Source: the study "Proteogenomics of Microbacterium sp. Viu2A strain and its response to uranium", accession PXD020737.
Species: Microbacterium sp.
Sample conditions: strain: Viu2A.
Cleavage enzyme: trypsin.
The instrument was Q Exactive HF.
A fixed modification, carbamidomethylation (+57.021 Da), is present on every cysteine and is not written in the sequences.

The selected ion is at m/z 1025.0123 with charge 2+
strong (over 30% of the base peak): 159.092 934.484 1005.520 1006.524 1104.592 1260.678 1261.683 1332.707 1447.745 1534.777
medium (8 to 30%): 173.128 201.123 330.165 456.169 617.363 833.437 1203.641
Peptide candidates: {"SLEWSDAGVVATTDELTVR": 0.99}
Modified residues: none
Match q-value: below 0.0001
From protein: FAD-dependent oxidoreductase (NMQ05_14310, A0ACD4B479)
Location: 237-255
Order taken from the database: S1-L2, W4-A7, G8-V9, T13-D14, E15-R19
Peak labels: {"159.092": "imm. W", "173.128": "a2", "201.123": "b2", "330.165": "b3", "617.363": "y5", "833.437": "y7", "934.484": "y8", "1005.520": "y9", "1006.524": "y9 13C", "1104.592": "y10", "1260.678": "y12", "1261.683": "y12 13C"}